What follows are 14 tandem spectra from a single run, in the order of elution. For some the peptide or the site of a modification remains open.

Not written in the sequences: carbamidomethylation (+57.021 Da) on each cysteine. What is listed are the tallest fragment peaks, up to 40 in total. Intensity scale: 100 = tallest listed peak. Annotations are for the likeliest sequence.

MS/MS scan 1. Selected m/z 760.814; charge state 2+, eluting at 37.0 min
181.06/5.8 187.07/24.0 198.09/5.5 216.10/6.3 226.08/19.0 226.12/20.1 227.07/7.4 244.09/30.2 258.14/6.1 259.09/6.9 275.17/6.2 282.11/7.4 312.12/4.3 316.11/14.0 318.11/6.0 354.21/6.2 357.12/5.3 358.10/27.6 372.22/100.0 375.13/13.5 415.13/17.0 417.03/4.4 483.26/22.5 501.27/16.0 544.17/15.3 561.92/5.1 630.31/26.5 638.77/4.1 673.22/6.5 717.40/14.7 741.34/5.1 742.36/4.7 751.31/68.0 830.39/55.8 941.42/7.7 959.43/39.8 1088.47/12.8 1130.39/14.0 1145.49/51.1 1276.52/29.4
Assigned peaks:
275.17 → y2
372.22 → y3
501.27 → y4
630.31 → y5
830.39 → y7
959.43 → y8
1088.47 → y9
1145.49 → y10
1276.52 → y11
638.77 → y11^2+
244.09 → b2
375.13 → b3
258.14 → y2-NH3
354.21 → y3-H2O
483.26 → y4-H2O
741.34 → y6-H2O
941.42 → y8-H2O
226.08 → b2-H2O
227.07 → b2-NH3
357.12 → b3-H2O
358.10 → b3-NH3
415.13 → b4-NH3
544.17 → b5-NH3
673.22 → b6-NH3
1130.39 → b10-H2O
216.10 → a2
751.31 → prec-H2O^2+
187.07 → int GE
226.12 → int PQ
259.09 → int EE
316.11 → int GEE
318.11 → int MGE
Ranked matches:
#1 QDMGEEAEEEPQK isolated at M+1 (confidence 0.90)
Matched intensity: 93% | Bonds covered: 9 of 12 | Order taken from the database: Q1-D2, A7-E8, Q12-K13

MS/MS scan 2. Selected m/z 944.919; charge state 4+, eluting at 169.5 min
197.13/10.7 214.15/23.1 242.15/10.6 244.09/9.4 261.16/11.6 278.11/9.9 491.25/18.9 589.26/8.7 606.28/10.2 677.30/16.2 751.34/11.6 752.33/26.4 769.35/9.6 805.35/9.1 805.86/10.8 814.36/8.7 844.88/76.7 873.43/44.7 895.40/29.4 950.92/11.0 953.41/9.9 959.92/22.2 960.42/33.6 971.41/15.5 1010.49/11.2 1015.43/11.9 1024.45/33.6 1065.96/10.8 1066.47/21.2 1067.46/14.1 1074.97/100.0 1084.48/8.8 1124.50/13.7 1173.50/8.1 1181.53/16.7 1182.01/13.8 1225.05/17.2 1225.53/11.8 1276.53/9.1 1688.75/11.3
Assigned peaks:
261.16 → y2
491.25 → y4
677.30 → y6
873.43 → y8
1010.49 → y9
1688.75 → y15
844.88 → y15^2+
895.40 → y16^2+
959.92 → y17^2+
1024.45 → y18^2+
1074.97 → y19^2+
1124.50 → y20^2+
1181.53 → y21^2+
1225.05 → y22^2+
242.15 → b2
606.28 → b5
769.35 → b6
971.41 → b8
1084.48 → b9
950.92 → y17-H2O^2+
1015.43 → y18-H2O^2+
1065.96 → y19-H2O^2+
589.26 → b5-NH3
751.34 → b6-H2O
752.33 → b6-NH3
953.41 → b8-H2O
1066.47 → b9-H2O
1067.46 → b9-NH3
214.15 → a2
197.13 → int PV
244.09 → int DQ
278.11 → int YN
960.42 → y17^2+ 13C
Ranked matches:
#1 QISYNYSDLDQSNVTEETPEGEEHHPVADTENK isolated at M+1 (confidence 0.50)
#2 QISYNYSDLDQSN[+0.9840]VTEETPEGEEHHPVADTENK (confidence 0.35)
#3 something unlisted (confidence 0.15)
The 1 Da shift has two readings: isotope or deamidation.

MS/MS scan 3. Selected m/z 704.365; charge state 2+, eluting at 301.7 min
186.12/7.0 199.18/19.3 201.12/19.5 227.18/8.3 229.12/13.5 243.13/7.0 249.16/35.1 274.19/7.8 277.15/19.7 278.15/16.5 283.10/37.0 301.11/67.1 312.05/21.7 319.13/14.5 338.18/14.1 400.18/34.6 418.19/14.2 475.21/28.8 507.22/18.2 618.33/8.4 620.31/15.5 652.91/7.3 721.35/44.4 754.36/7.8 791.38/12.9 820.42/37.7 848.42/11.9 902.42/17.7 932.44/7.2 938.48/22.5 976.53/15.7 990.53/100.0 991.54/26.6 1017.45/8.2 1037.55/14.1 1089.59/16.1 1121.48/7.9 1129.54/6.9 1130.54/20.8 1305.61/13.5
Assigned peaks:
278.15 → y2
507.22 → y4
620.31 → y5
721.35 → y6
820.42 → y7
990.53 → y9
1089.59 → y10
319.13 → b3
418.19 → b4
475.21 → b5
301.11 → b3-H2O
400.18 → b4-H2O
201.12 → int TV
Ranked matches:
#1 [+43.0058]-SSTVGLVTLNDMK (confidence 0.99)
Matched intensity: 52% | Bonds covered: 8 of 12 | Order taken from the database: S1-T3, N10-D11, M12-K13

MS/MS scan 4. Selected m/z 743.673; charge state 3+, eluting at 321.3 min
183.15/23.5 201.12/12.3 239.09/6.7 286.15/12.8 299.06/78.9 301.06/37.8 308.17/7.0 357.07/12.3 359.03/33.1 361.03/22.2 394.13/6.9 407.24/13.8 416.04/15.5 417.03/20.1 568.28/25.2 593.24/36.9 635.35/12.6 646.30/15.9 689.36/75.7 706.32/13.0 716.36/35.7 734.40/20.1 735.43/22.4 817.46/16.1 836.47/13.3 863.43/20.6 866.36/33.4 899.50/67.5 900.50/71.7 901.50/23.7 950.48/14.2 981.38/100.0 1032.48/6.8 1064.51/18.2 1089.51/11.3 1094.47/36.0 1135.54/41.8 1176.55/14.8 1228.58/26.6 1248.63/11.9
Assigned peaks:
593.24 → y5
706.32 → y6
866.36 → y7
981.38 → y8
1094.47 → y9
716.36 → b6
863.43 → b7
1064.51 → b9
1135.54 → b10
568.28 → b10^2+
1248.63 → b11
Ranked matches:
#1 KMVEEVFSNAIDCLSDEDK (confidence 0.99)
Matched intensity: 34% | Bonds covered: 8 of 18 | Order taken from the database: K1-V6, S8-N9, S15-K19

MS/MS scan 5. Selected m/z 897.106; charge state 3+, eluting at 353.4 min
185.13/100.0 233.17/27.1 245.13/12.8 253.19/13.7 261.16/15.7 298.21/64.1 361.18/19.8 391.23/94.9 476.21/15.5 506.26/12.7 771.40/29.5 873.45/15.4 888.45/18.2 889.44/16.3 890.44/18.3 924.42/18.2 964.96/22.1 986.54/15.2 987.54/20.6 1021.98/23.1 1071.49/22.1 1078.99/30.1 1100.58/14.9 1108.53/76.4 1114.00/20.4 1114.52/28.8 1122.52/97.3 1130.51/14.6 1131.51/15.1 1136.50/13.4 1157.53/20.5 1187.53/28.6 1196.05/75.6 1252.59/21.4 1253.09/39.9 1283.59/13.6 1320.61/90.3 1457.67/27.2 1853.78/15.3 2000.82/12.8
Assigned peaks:
391.23 → y3
506.26 → y4
1108.53 → y9
1320.61 → y11
1457.67 → y12
964.96 → y16^2+
1021.98 → y17^2+
1078.99 → y18^2+
1122.52 → y19^2+
1196.05 → y20^2+
1252.59 → y21^2+
185.13 → b2
298.21 → b3
1114.00 → y19-NH3^2+
1187.53 → y20-NH3^2+
233.17 → int LF-CO
245.13 → int PF
261.16 → int LF
1253.09 → y21^2+ 13C
Ranked matches:
#1 ALLFSNNTQELHPDPFQTEDPFK isolated at M+1 (confidence 0.90)
Matched intensity: 70% | Bonds covered: 11 of 22 | Order taken from the database: A1-L2, T8-L11, P13-D14, P15-E19, P21-K23

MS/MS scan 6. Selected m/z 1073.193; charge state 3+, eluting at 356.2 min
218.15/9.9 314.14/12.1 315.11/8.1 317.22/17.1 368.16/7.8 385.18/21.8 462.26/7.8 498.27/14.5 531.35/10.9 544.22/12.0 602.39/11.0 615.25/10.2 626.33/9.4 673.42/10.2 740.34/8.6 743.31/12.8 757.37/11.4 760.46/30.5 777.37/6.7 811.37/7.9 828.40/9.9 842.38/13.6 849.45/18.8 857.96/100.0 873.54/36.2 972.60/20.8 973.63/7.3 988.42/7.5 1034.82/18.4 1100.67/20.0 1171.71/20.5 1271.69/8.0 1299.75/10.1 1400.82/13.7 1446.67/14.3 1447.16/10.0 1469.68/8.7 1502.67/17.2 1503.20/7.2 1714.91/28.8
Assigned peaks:
218.15 → y2
317.22 → y3
531.35 → y5
602.39 → y6
673.42 → y7
760.46 → y8
873.54 → y9
972.60 → y10
1100.67 → y11
1171.71 → y12
1299.75 → y13
1400.82 → y14
1714.91 → y17
857.96 → y17^2+
314.14 → b3
385.18 → b4
498.27 → b5
626.33 → b6
757.37 → b7
828.40 → b8
988.42 → b9
1502.67 → b14
849.45 → y17-NH3^2+
368.16 → b4-NH3
740.34 → b7-NH3
811.37 → b8-NH3
315.11 → int PGC
544.22 → int PGCTQ
Ranked matches:
#1 ANQAIQMACQSLGEPGCTQAQVLSAATIVAK isolated at M+1 (confidence 0.85)
#2 ANQAIQMACQ[+0.9840]SLGEPGCTQAQVLSAATIVAK (confidence 0.05)
The 1 Da shift has two readings: isotope or deamidation.
Matched intensity: 80% | Bonds covered: 20 of 30 | Order taken from the database: A1-Q3, Q10-E14, P15-C17, T27-I28, A30-K31

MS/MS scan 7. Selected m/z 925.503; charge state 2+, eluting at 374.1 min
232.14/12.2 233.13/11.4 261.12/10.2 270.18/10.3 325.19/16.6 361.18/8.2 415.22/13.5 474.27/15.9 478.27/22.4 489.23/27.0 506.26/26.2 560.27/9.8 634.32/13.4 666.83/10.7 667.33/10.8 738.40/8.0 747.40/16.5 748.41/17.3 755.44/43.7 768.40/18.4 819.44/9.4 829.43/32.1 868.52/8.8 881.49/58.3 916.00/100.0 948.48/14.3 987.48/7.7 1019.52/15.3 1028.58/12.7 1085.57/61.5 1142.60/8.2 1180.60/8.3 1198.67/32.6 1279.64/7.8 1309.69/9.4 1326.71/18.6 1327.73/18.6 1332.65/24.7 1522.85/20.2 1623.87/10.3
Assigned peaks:
232.14 → y2
361.18 → y3
474.27 → y4
755.44 → y7
868.52 → y8
1085.57 → y10
1198.67 → y11
1326.71 → y12
1522.85 → y14
1623.87 → y15
1309.69 → y12-NH3
506.26 → b5-NH3
634.32 → b6-NH3
747.40 → b7-NH3
916.00 → prec-H2O^2+
325.19 → int PVQ
748.41 → b7-NH3 13C
1327.73 → y12 13C
Ranked matches:
#1 QPTPVQLGCIPAILEGR isolated at M+1 (confidence 0.80)
#2 Q[+0.9840]PTPVQLGCIPAILEGR (confidence 0.05)
The 1 Da shift has two readings: isotope or deamidation.

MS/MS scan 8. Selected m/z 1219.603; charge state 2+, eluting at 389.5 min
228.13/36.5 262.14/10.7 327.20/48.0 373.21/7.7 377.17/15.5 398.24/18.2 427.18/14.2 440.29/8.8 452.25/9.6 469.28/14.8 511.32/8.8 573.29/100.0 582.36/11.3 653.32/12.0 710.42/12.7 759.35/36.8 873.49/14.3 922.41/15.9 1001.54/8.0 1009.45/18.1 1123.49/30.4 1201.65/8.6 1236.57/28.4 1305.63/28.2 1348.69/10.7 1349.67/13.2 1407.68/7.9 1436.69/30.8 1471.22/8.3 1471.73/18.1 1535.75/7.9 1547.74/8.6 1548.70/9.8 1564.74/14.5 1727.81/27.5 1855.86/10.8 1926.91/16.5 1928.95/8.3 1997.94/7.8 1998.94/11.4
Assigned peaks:
262.14 → y2
377.17 → y3
573.29 → y5
759.35 → y7
922.41 → y8
1009.45 → y9
1123.49 → y10
1236.57 → y11
1349.67 → y12
1436.69 → y13
1564.74 → y14
1727.81 → y15
1855.86 → y16
1926.91 → y17
1997.94 → y18
228.13 → b2
327.20 → b3
440.29 → b4
511.32 → b5
582.36 → b6
710.42 → b7
873.49 → b8
1001.54 → b9
1201.65 → b11
398.24 → int NVLA
427.18 → int PVDD
1998.94 → y18 13C
Ranked matches:
#1 INVLAAQYQSLLNSYGEPVDDK isolated at M+1 (confidence 0.90)
Matched intensity: 79% | Bonds covered: 17 of 21 | Order taken from the database: I1-N2, G16-E17, P18-V19, D21-K22

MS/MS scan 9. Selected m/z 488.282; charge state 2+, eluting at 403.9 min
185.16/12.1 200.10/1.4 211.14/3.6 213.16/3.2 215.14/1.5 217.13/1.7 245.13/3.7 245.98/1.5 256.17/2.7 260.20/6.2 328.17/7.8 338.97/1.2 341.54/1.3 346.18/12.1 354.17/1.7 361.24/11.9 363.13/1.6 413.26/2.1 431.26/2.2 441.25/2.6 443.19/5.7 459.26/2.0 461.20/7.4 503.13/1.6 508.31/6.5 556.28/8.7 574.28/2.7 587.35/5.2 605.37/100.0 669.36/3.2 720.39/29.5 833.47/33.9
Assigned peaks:
260.20 → y2
361.24 → y3
508.31 → y4
605.37 → y5
720.39 → y6
833.47 → y7
256.17 → b2
587.35 → y5-H2O
215.14 → int TI
217.13 → int PF-CO
245.13 → int PF
328.17 → int PFT-H2O
346.18 → int PFT
461.20 → int DPFT
Ranked matches:
#1 [+43.0058]-VLDPFTIK (confidence 0.98)
Matched intensity: 80% | Bonds covered: 6 of 7 | Order taken from the database: I7-K8

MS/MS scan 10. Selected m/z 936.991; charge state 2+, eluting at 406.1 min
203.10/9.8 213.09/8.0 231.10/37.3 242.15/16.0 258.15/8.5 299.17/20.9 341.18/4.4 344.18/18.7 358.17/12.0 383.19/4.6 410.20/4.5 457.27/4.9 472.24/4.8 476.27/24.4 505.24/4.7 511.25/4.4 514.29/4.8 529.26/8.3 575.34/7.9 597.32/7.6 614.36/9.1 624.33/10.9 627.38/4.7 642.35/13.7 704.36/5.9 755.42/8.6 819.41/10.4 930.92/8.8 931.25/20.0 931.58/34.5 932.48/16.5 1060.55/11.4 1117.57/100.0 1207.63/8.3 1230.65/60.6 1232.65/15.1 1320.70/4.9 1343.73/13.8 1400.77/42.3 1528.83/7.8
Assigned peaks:
476.27 → y4
575.34 → y5
819.41 → y7
932.48 → y8
1060.55 → y9
1117.57 → y10
1230.65 → y11
1343.73 → y12
1400.77 → y13
1528.83 → y14
231.10 → b2
344.18 → b3
472.24 → b4
529.26 → b5
642.35 → b6
755.42 → b7
258.15 → y2-H2O
213.09 → b2-H2O
511.25 → b5-H2O
624.33 → b6-H2O
203.10 → a2
242.15 → int LQ
299.17 → int LQG
Ranked matches:
#1 TELQGLIGQLDEVSLEK isolated at M+1 (confidence 0.90)
Matched intensity: 75% | Bonds covered: 11 of 16 | Order taken from the database: T1-E2, D11-E12, S14-K17

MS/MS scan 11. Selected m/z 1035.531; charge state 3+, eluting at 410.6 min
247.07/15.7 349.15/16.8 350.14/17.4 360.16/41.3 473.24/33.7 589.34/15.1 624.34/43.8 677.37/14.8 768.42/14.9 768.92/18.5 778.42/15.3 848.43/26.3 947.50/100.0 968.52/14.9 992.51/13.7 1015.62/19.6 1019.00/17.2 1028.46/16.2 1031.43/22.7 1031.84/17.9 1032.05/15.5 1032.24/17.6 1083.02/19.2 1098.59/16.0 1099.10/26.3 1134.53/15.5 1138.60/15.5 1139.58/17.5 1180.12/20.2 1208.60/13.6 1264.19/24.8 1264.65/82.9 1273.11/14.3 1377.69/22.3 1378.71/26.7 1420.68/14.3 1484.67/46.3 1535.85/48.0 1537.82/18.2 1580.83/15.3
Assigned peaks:
624.34 → y6
947.50 → y9
1535.85 → y14
768.42 → y14^2+
1098.59 → y20^2+
1180.12 → y21^2+
1264.19 → y23^2+
349.15 → b3
1420.68 → b26-H2O^2+
589.34 → int PHQLL
768.92 → y14^2+ 13C
1099.10 → y20^2+ 13C
Ranked matches:
#1 NSFNNPAYYVLEGVPHQLLPPEPPSPAR isolated at M+1 (confidence 0.55)
#2 NSFNN[+0.9840]PAYYVLEGVPHQLLPPEPPSPAR (confidence 0.20)
#3 NSFN[+0.9840]NPAYYVLEGVPHQLLPPEPPSPAR (confidence 0.15)

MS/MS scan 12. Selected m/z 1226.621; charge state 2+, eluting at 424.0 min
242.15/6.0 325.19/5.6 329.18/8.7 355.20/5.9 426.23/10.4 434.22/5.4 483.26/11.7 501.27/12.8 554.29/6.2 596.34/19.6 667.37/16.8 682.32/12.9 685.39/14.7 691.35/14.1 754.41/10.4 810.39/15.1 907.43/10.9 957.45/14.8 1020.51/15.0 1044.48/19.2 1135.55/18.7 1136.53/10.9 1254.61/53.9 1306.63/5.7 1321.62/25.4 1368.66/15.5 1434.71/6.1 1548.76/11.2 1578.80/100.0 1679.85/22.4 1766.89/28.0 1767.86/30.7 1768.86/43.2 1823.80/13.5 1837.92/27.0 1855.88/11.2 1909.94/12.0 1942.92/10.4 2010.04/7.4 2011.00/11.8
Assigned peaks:
682.32 → y5
810.39 → y6
957.45 → y7
1044.48 → y8
1254.61 → y10
1368.66 → y11
1578.80 → y13
1679.85 → y14
1766.89 → y15
1837.92 → y16
242.15 → b3
329.18 → b4
685.39 → b8
596.34 → b7-H2O
667.37 → b8-H2O
754.41 → b9-H2O
325.19 → int PLN
426.23 → int TPLN
Ranked matches:
#1 GIASLTAASTPLNPLSFQCEFVK isolated at M+1 (confidence 0.90)
Matched intensity: 57% | Bonds covered: 12 of 22 | Order taken from the database: G1-A3, L5-A7, P11-L12, P14-L15, C19-K23

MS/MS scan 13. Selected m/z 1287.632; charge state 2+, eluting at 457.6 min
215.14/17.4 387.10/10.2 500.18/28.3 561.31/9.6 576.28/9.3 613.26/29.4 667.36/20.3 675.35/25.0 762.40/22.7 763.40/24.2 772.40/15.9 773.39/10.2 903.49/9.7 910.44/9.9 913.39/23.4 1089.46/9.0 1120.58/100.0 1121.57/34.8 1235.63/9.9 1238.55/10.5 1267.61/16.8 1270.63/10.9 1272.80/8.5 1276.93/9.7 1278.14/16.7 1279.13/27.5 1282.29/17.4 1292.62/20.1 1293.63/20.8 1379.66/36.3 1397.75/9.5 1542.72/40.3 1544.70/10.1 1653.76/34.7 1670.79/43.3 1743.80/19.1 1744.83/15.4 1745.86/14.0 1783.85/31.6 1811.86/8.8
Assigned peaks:
667.36 → y5
910.44 → y7
1120.58 → y9
1292.62 → y11
1379.66 → y12
1542.72 → y13
1670.79 → y14
1783.85 → y15
215.14 → b2
903.49 → b8
1653.76 → y14-NH3
772.40 → b7-H2O
773.39 → b7-NH3
1278.14 → prec-H2O^2+
1293.63 → y11 13C
Ranked matches:
#1 TILQGNYIQYSGDPLQDFTLMR isolated at M+1 (confidence 0.85)
#2 something unlisted (confidence 0.15)
Matched intensity: 51% | Bonds covered: 9 of 21 | Order taken from the database: T1-I2, L3-Y7, G12-D13, P14-L15, Q16-D17, F18-R22

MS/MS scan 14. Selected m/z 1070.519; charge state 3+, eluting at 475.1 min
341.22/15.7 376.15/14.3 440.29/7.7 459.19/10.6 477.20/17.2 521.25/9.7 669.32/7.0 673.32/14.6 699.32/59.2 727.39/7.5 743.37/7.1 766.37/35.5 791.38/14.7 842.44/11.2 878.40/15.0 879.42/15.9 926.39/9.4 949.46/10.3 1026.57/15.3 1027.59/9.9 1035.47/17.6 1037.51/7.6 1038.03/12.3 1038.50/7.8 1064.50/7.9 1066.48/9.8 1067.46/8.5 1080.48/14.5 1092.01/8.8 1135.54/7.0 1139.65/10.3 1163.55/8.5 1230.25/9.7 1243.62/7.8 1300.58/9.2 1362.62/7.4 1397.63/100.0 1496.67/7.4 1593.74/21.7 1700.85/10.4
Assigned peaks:
521.25 → y4
949.46 → y8
1080.48 → y9
1300.58 → y11
1397.63 → y12
699.32 → y12^2+
1496.67 → y13
1593.74 → y14
1035.47 → y18^2+
1092.01 → y19^2+
743.37 → b6
842.44 → b7
1026.57 → b9
1139.65 → b10
376.15 → int PYD
440.29 → int QVVL
477.20 → int PYDT
673.32 → int PYDTPV
Ranked matches:
#1 WIDTQVVLALPYDTPVPGYMNNTVNTMR isolated at M+1 (confidence 0.90)
Matched intensity: 59% | Bonds covered: 11 of 27 | Order taken from the database: W1-V6, L8-A9, P11-T14, G18-Y19, N21-V24, N25-R28

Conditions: The sample was prepared from Homo sapiens. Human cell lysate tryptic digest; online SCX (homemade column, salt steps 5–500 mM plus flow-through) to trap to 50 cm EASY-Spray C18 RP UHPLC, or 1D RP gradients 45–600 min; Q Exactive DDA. Conditions of this sample: material: cell lysate tryptic digest; method: 1D RP UHPLC-MS/MS, 600 min gradient. Digestion: trypsin. Ions fragmented via HCD.